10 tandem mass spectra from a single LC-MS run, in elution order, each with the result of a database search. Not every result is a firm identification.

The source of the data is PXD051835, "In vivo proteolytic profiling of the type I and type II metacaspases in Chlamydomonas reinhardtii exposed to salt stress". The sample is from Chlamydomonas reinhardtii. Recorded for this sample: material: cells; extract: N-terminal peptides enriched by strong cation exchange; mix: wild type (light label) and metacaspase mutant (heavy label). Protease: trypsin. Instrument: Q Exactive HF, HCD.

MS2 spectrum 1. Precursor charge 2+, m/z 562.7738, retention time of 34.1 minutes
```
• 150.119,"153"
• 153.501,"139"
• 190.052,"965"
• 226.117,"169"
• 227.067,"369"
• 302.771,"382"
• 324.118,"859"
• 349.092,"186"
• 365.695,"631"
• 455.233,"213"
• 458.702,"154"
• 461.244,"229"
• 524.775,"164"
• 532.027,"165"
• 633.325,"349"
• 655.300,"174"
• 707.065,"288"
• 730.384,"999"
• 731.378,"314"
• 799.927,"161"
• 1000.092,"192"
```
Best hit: [Gln->pyro-Glu]-QDPAPATGTQR [fairly high, 85%]
Explained peaks: {"b2": 227.067, "b3": 324.118, "y7^2+": 365.695, "y4": 461.244, "y6": 633.325, "y7": 730.384}

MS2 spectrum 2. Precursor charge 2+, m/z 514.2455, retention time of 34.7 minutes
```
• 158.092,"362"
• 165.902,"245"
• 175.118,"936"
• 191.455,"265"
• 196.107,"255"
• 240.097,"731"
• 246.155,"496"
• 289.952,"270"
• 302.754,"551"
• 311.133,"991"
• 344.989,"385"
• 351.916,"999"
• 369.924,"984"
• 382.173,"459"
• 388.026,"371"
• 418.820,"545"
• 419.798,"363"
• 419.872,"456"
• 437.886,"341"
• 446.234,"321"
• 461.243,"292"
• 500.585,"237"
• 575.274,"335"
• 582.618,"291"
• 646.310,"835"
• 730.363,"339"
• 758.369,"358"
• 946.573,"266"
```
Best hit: [Gln->pyro-Glu]-QQAAAEAEAR [fairly high, 95%]
Explained peaks: {"y1-NH3": 158.092, "y1": 175.118, "b2": 240.097, "y2": 246.155, "b3": 311.133, "b4": 382.173, "y4": 446.234, "y5": 575.274, "y6": 646.310}

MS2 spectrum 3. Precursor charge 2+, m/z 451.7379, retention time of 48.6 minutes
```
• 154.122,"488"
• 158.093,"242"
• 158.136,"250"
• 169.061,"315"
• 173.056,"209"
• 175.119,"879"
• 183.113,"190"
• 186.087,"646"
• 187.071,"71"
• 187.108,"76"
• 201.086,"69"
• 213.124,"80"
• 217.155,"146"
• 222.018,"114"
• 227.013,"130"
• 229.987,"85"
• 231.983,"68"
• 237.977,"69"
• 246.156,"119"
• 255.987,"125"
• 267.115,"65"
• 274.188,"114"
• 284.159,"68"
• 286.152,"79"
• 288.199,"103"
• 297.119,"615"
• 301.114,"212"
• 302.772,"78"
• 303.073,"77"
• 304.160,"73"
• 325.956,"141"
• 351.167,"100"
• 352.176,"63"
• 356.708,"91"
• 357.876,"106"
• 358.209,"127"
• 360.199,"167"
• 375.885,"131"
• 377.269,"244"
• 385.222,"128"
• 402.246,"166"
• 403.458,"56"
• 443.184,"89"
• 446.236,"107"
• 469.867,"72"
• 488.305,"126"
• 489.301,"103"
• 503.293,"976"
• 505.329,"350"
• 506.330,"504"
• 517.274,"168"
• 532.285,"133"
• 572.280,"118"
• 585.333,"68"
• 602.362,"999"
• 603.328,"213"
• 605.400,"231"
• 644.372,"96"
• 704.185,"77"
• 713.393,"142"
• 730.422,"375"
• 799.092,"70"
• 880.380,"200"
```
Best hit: no reliable match

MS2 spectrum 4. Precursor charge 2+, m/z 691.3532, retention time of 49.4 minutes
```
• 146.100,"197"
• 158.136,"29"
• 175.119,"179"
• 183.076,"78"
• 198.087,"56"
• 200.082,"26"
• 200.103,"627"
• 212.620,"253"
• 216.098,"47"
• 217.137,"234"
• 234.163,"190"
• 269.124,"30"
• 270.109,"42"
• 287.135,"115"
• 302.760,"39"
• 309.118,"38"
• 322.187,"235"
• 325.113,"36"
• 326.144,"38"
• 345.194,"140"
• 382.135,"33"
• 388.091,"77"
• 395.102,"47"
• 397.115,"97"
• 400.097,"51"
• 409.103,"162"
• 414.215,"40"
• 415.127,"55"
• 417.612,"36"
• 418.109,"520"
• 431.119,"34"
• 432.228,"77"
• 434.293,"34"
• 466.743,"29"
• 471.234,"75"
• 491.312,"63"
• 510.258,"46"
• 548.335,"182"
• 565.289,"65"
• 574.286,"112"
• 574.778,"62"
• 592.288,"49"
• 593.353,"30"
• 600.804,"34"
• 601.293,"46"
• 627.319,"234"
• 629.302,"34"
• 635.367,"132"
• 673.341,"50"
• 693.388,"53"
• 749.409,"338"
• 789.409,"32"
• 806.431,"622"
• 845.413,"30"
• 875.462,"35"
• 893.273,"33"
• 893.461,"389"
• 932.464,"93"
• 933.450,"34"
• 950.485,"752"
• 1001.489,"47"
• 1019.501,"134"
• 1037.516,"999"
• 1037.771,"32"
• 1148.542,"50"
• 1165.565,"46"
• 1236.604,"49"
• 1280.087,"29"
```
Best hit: unidentified

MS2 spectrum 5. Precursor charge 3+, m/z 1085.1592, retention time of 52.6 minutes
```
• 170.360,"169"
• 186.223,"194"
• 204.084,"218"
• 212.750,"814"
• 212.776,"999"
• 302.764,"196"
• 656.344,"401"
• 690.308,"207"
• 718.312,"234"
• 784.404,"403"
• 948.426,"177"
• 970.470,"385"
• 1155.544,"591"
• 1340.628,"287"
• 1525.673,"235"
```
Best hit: EAM[Oxidation]AEAVAGQAQGQGQGQGQGQGQGEGAGGAAAGPR [low, 60%]
Explained peaks: {"y8": 656.344, "a7": 690.308, "b7": 718.312, "y10": 784.404, "y22^2+": 948.426, "y12": 970.470, "y14": 1155.544, "y16": 1340.628, "b16-H2O": 1525.673}

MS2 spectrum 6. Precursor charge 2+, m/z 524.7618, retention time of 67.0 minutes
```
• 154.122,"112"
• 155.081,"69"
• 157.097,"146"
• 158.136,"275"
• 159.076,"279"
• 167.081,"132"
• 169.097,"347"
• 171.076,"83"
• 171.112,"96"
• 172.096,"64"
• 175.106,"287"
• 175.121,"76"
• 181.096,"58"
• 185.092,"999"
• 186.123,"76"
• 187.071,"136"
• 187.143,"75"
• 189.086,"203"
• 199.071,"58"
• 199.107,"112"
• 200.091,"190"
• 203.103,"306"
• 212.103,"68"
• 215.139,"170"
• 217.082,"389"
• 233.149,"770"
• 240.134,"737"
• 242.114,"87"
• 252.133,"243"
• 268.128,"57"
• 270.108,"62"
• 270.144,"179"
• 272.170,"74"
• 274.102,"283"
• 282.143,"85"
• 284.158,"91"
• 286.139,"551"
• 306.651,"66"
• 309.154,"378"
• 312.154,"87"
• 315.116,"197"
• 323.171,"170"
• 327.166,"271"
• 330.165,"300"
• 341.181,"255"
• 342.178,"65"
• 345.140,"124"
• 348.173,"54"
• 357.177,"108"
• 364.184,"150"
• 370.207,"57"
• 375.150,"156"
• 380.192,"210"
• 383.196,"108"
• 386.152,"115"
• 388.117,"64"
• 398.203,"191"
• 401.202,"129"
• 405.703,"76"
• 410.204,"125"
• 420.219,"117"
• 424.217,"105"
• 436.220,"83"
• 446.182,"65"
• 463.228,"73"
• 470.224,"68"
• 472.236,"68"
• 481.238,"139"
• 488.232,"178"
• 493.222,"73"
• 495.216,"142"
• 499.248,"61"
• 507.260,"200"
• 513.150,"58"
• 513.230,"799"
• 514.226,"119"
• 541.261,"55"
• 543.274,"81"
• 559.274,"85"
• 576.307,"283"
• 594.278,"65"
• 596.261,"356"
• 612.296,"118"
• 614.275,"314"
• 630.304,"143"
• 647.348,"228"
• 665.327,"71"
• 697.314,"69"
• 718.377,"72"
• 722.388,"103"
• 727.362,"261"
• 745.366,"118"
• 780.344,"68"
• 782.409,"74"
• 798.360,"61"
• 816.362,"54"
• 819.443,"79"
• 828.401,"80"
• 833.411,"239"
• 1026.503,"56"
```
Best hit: TTTPAASADTL [high, 98%]
Explained peaks: {"a2": 175.106, "b2-H2O": 185.092, "b2": 203.103, "y2-H2O": 215.139, "y2": 233.149, "internal-PAA": 240.134, "internal-TPA-H2O": 252.133, "internal-TPA": 270.144, "internal-SAD": 274.102, "b3-H2O": 286.139, "internal-PAAS": 327.166, "y3-H2O": 330.165, "internal-TPAA": 341.181, "internal-ASAD": 345.140, "y3": 348.173, "internal-SADT": 375.150, "b4-H2O": 383.196, "internal-PAASA": 398.203, "b4": 401.202, "b5": 472.236, "y5-H2O": 488.232, "internal-PAASAD": 513.230, "b6": 543.274, "y6-H2O": 559.274, "b7-H2O": 612.296, "b7": 630.304, "y8-H2O": 727.362, "y8": 745.366, "b9-H2O": 798.360, "b9": 816.362, "y9-H2O": 828.401}

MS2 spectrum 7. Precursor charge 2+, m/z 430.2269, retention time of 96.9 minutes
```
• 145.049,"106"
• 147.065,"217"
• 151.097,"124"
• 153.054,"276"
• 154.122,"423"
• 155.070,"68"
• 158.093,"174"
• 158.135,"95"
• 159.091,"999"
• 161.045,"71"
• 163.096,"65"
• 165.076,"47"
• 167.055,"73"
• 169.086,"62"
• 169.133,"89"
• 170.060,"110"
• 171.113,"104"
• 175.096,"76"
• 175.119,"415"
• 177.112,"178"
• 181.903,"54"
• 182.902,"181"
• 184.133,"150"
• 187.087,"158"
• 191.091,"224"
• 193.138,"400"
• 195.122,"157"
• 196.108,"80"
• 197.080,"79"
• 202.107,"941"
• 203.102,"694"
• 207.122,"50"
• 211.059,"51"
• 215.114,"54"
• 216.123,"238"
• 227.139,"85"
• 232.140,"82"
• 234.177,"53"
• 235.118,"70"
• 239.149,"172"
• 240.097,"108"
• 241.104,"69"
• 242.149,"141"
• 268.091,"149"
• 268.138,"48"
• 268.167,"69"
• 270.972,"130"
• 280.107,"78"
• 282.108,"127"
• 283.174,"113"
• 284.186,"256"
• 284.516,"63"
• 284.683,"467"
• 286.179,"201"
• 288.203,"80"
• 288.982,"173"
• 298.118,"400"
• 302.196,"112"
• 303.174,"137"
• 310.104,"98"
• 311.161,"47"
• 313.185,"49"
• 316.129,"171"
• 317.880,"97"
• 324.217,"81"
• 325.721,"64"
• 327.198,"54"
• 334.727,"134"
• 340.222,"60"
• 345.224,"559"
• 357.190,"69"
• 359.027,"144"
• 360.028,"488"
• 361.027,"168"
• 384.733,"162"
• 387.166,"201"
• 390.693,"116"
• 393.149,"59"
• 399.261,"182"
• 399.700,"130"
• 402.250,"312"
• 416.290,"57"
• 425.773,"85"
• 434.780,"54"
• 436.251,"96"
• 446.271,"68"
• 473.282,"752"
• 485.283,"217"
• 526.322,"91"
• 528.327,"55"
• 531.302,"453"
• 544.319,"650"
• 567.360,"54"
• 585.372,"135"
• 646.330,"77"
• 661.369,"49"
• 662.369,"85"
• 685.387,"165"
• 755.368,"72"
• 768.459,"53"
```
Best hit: [Acetyl]-SWAAVAGR [fairly high, 85%]
Explained peaks: {"y1-NH3": 158.093, "immonium W": 159.091, "y1": 175.119, "y2-NH3": 215.114, "y2": 232.140, "internal-AAV": 242.149, "b2-H2O": 298.118, "y3": 303.174, "internal-AAVA": 313.185, "b2": 316.129, "y7-NH3^2+": 357.190, "b3": 387.166, "y4": 402.250, "y5": 473.282, "y6": 544.319}

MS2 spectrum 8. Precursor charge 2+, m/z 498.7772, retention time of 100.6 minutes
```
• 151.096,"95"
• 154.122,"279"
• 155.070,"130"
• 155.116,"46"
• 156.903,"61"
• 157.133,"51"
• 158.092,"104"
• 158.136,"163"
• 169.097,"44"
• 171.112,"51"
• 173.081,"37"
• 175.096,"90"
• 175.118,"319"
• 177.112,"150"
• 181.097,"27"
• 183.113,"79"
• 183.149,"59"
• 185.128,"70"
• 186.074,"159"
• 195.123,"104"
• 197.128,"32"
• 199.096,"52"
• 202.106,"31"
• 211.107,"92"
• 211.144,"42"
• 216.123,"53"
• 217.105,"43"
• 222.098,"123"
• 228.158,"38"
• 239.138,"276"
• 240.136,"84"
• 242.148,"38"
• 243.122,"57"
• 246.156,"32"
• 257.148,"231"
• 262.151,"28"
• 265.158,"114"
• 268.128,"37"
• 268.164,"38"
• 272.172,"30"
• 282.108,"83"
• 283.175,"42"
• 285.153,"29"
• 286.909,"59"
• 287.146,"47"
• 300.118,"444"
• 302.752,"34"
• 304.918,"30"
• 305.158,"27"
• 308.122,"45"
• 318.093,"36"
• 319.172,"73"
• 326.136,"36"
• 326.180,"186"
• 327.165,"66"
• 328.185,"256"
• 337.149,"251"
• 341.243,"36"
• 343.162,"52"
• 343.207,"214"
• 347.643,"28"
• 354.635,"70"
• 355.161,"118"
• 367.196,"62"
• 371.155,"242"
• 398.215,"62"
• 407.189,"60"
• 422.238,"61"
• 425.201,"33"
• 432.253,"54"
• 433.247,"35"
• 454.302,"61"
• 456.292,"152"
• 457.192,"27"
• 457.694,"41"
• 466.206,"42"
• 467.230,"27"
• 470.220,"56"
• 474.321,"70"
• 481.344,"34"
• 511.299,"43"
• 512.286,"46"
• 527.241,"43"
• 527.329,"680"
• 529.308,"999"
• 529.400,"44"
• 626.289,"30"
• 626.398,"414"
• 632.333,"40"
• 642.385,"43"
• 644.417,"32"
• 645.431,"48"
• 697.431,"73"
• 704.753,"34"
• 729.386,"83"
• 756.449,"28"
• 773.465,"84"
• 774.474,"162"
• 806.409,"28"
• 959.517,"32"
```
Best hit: [Gln->pyro-Glu]-QVGSIPLGSR [high, 98%]
Explained peaks: {"y1-NH3": 158.092, "y1": 175.118, "a2": 183.113, "b2": 211.107, "a3": 240.136, "y2": 262.151, "y5^2+": 265.158, "b3": 268.128, "internal-PLG": 268.164, "y3": 319.172, "a4": 327.165, "b4-H2O": 337.149, "b4": 355.161, "y4": 432.253, "y5-H2O": 511.299, "y5-NH3": 512.286, "y5": 529.308, "y6": 642.385}

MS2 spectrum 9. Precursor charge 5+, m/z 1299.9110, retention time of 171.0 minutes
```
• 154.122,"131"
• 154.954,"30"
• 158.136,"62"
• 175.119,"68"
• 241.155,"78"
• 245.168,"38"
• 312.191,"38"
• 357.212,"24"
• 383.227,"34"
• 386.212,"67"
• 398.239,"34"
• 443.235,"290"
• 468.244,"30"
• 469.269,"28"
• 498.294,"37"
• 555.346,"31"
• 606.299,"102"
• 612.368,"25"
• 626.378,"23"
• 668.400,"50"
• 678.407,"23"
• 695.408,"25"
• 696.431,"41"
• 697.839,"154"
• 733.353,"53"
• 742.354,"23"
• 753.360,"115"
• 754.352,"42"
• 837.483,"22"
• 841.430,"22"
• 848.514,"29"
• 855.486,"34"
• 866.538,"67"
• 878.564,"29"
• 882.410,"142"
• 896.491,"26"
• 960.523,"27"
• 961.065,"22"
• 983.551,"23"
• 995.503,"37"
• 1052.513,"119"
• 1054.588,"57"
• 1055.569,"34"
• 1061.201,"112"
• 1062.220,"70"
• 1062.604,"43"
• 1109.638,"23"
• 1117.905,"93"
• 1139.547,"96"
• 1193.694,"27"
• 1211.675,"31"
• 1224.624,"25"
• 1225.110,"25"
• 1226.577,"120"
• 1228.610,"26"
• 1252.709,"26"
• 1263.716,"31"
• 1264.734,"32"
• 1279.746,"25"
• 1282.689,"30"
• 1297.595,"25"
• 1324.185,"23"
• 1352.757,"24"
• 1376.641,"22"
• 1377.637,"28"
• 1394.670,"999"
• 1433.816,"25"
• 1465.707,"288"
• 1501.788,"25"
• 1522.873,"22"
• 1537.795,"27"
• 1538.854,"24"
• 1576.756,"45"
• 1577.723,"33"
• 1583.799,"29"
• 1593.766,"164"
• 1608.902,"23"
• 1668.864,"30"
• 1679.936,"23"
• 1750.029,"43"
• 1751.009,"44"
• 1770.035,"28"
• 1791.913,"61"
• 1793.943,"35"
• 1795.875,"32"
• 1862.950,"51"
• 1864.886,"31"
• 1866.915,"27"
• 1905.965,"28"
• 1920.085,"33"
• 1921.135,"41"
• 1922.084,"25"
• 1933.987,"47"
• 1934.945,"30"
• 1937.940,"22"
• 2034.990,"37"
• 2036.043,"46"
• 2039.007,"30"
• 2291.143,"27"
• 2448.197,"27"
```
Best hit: unassigned

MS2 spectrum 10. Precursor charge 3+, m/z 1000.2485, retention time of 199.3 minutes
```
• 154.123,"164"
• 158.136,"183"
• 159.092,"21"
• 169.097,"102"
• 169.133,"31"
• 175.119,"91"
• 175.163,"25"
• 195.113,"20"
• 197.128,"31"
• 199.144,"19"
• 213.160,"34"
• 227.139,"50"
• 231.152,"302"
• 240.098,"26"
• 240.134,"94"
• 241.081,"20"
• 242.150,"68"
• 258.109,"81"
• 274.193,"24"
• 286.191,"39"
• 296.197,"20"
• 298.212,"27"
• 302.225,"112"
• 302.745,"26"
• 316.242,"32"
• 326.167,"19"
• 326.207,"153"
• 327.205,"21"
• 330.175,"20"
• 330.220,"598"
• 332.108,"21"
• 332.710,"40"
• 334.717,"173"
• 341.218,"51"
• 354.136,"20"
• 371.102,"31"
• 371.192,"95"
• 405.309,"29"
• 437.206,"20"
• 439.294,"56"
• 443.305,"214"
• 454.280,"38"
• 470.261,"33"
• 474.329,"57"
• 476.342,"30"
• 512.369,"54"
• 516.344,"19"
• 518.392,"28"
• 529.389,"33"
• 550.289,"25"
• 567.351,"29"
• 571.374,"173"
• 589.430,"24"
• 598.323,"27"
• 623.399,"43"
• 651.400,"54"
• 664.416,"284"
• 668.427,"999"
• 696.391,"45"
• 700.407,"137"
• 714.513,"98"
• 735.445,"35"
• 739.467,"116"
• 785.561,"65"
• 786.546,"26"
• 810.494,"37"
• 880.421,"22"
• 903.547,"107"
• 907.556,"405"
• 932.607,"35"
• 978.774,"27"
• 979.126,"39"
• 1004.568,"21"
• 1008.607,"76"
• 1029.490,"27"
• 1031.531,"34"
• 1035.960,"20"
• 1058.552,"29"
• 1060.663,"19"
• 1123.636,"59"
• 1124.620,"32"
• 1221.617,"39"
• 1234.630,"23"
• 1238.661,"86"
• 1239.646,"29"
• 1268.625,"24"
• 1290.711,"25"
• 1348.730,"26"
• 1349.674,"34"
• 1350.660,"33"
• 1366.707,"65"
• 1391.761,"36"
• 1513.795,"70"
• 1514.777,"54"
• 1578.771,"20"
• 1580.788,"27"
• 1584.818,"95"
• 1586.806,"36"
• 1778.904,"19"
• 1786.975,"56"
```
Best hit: not identified